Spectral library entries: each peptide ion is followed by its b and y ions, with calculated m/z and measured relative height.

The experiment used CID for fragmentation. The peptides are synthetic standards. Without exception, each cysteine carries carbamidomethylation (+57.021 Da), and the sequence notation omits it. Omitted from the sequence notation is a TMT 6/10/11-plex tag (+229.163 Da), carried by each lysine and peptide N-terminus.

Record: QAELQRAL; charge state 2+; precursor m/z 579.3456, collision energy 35
203.139 3.00 (y2)
358.229 23.00 (b1)
359.240 7.00 (y3)
365.216 2.00 (y6^2)
400.735 2.00 (y7^2)
429.266 16.00 (b2)
478.280 100.00 (b6^2)
487.299 16.00 (y4)
513.798 47.00 (b7^2)
558.308 99.02 (b3)
600.383 42.99 (y5)
671.393 36.01 (b4)
729.425 13.00 (y6)
799.451 22.00 (b5)
800.462 54.00 (y7)

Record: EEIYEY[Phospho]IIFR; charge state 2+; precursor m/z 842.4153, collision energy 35
322.187 24.00 (y2)
359.213 42.99 (b1)
396.196 3.00 (y5^2)
435.271 21.00 (y3)
460.717 40.99 (y6^2)
488.255 81.98 (b2)
542.249 7.00 (y7^2)
548.355 23.00 (y4)
598.791 33.01 (y8^2)
601.339 83.01 (b3)
663.312 16.00 (y9^2)
764.403 83.01 (b4)
791.385 87.99 (y5)
893.445 56.98 (b5)
920.428 30.00 (y6)
1083.491 100.00 (y7)
1136.475 40.99 (b6)
1196.575 85.99 (y8)
1249.559 50.98 (b7)
1325.618 23.00 (y9)
1362.643 54.98 (b8)
1509.712 31.01 (b9)

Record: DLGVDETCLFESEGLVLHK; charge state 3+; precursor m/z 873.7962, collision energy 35
257.171 6.00 (y2^2)
313.713 7.00 (y3^2)
345.197 11.00 (b1)
363.247 6.00 (y4^2)
376.276 56.98 (y1)
458.281 10.00 (b2)
512.821 3.00 (y7^2)
513.335 89.01 (y2)
515.303 16.00 (b3)
556.337 12.00 (y8^2)
614.371 35.01 (b4)
620.859 4.00 (y9^2)
626.419 93.99 (y3)
694.393 10.00 (y10^2)
725.487 56.98 (y4)
729.398 37.01 (b5)
750.935 5.00 (y11^2)
830.950 16.00 (y12^2)
838.571 20.00 (y5)
858.441 24.00 (b6)
895.593 34.01 (y6)
959.488 20.00 (b7)
1003.509 11.00 (y15^2)
1024.635 12.00 (y7)
1111.667 21.00 (y8)
1119.519 23.00 (b8)
1122.556 31.01 (b18^2)
1138.096 6.00 (y18^2)
1232.603 100.00 (b9)
1240.710 14.00 (y9)
1379.671 24.00 (b10)
1387.778 7.00 (y10)
1500.862 2.00 (y11)
1508.714 18.99 (b11)
1595.746 3.00 (b12)
1724.789 6.00 (b13)
1781.810 5.00 (b14)
1894.894 4.00 (b15)
1993.963 2.00 (b16)

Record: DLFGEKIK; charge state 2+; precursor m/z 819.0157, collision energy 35
345.197 14.00 (b1)
376.276 12.00 (y1)
458.281 9.00 (b2)
488.334 2.00 (y4^2)
489.360 6.00 (y2)
516.845 5.00 (y5^2)
574.839 8.00 (b6^2)
590.379 6.00 (y6^2)
605.350 9.00 (b3)
631.381 7.00 (b7^2)
646.921 100.00 (y7^2)
662.371 4.00 (b4)
791.414 13.00 (b5)
846.618 15.00 (y3)
975.660 3.00 (y4)
1032.682 18.99 (y5)
1148.672 9.00 (b6)
1179.750 12.00 (y6)
1261.756 11.00 (b7)
1292.834 11.00 (y7)

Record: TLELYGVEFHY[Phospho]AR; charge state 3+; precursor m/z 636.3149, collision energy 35
245.096 1.00 (y3^2)
246.156 7.00 (y2)
313.626 33.01 (y4^2)
331.218 4.00 (b1)
387.160 49.00 (y5^2)
444.302 9.00 (b2)
451.681 25.00 (y6^2)
489.186 85.01 (y3)
501.216 39.99 (y7^2)
529.726 50.00 (y8^2)
573.345 60.01 (b3)
611.258 50.00 (y9^2)
626.245 74.02 (y4)
667.800 32.01 (y10^2)
686.429 87.99 (b4)
709.880 18.99 (b10^2)
732.321 14.00 (y11^2)
773.313 89.01 (y5)
788.863 6.00 (y12^2)
831.394 24.00 (b11^2)
849.492 43.99 (b5)
866.913 27.00 (b12^2)
902.356 28.00 (y6)
906.513 100.00 (b6)
1001.424 10.00 (y7)
1005.582 31.01 (b7)
1058.446 20.00 (y8)
1134.624 33.01 (b8)
1221.509 3.00 (y9)
1281.693 10.00 (b9)

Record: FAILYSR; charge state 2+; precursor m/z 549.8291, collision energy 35
175.119 14.00 (y1)
262.151 3.00 (y2)
377.239 25.00 (b1)
425.214 7.00 (y3)
448.276 32.01 (b2)
538.298 14.00 (y4)
561.360 49.00 (b3)
651.382 22.00 (y5)
674.444 100.00 (b4)
722.420 50.00 (y6)
837.507 49.00 (b5)
924.539 29.00 (b6)

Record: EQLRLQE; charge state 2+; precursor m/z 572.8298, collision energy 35
276.119 3.00 (y2)
359.213 22.00 (b1)
378.732 48.00 (b4^2)
389.203 3.00 (y3)
435.274 10.00 (b5^2)
487.271 29.00 (b2)
499.303 100.00 (b6^2)
545.304 7.00 (y4)
600.355 18.99 (b3)
658.388 9.00 (y5)
756.457 6.00 (b4)
786.447 28.00 (y6)
869.541 3.00 (b5)
997.599 1.00 (b6)

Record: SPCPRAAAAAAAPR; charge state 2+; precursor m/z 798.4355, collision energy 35
272.172 11.00 (y2)
317.202 27.00 (b1)
343.209 4.00 (y3)
414.255 8.00 (b2)
485.283 6.00 (y5)
511.796 8.00 (y11^2)
520.779 3.00 (b8^2)
556.320 13.00 (y6)
574.286 16.00 (b3)
591.812 23.00 (y12^2)
627.357 49.00 (y7)
640.338 54.00 (y13^2)
662.853 100.00 (b12^2)
698.394 10.00 (y8)
711.380 25.00 (b13^2)
769.432 35.01 (y9)
827.440 11.00 (b5)
898.477 2.00 (b6)
969.514 2.00 (b7)
1022.585 11.00 (y11)
1040.551 3.00 (b8)
1111.588 5.00 (b9)
1182.625 9.00 (b10)
1253.662 18.01 (b11)
1279.669 5.00 (y13)
1324.699 77.00 (b12)
1421.752 27.00 (b13)

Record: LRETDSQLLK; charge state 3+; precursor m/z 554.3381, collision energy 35
250.181 2.00 (b2^2)
301.726 1.00 (y3^2)
314.703 4.00 (b3^2)
343.254 2.00 (b1)
365.226 4.00 (b4^2)
376.276 29.00 (y1)
422.740 100.00 (b5^2)
466.784 8.00 (y6^2)
489.360 39.99 (y2)
499.355 1.00 (b2)
517.308 7.00 (y7^2)
530.285 23.00 (b7^2)
586.827 22.00 (b8^2)
602.444 17.00 (y3)
628.398 1.00 (b3)
643.369 16.00 (b9^2)
659.880 1.00 (y9^2)
729.446 1.00 (b4)
730.502 5.00 (y4)
817.534 41.99 (y5)
844.473 4.00 (b5)
931.505 1.00 (b6)
1033.609 2.00 (y7)
1059.563 3.00 (b7)
1172.647 1.00 (b8)
1285.731 1.00 (b9)

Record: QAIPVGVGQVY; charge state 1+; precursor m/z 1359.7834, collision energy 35
429.266 25.00 (b2)
542.350 85.99 (b3)
622.320 4.00 (y6)
639.403 5.00 (b4)
721.388 1.00 (y7)
738.471 32.01 (b5)
795.493 17.00 (b6)
818.441 75.98 (y8)
894.561 41.99 (b7)
931.525 8.00 (y9)
951.582 10.00 (b8)
1002.562 2.00 (y10)
1079.641 48.00 (b9)
1178.709 100.00 (b10)

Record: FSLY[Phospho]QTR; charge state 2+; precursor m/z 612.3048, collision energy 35
175.119 6.00 (y1)
276.167 9.00 (y2)
377.239 52.00 (b1)
404.225 6.00 (y3)
464.271 26.00 (b2)
577.355 38.99 (b3)
647.255 13.00 (y4)
760.339 26.00 (y5)
820.384 32.01 (b4)
847.371 100.00 (y6)
948.443 37.99 (b5)
1049.491 29.00 (b6)

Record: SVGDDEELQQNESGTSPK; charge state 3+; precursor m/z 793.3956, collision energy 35
317.202 1.00 (b1)
331.208 2.00 (y4^2)
376.276 10.00 (y1)
416.271 3.00 (b2)
467.756 1.00 (y7^2)
473.328 100.00 (y2)
524.777 3.00 (y8^2)
560.361 33.01 (y3)
588.319 6.00 (b4)
652.836 6.00 (y10^2)
661.408 10.00 (y4)
703.346 4.00 (b5)
709.378 5.00 (y11^2)
718.430 16.00 (y5)
805.462 16.00 (y6)
832.389 9.00 (b6)
895.934 1.00 (y14^2)
934.504 5.00 (y7)
953.447 20.00 (y15^2)
961.431 18.99 (b7)
1031.492 2.00 (y17^2)
1048.547 4.00 (y8)
1074.515 26.00 (b8)
1176.606 1.00 (y9)
1202.574 22.00 (b9)
1330.632 11.00 (b10)
1444.675 2.00 (b11)
1573.718 3.00 (b12)

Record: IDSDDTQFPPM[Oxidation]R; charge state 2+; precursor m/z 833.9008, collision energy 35
458.281 42.85 (b2)
660.340 42.85 (b4)
775.367 100.00 (b5)
892.435 57.13 (y7)
1007.461 14.28 (y8)
1151.542 42.85 (b8)
1209.521 28.56 (y10)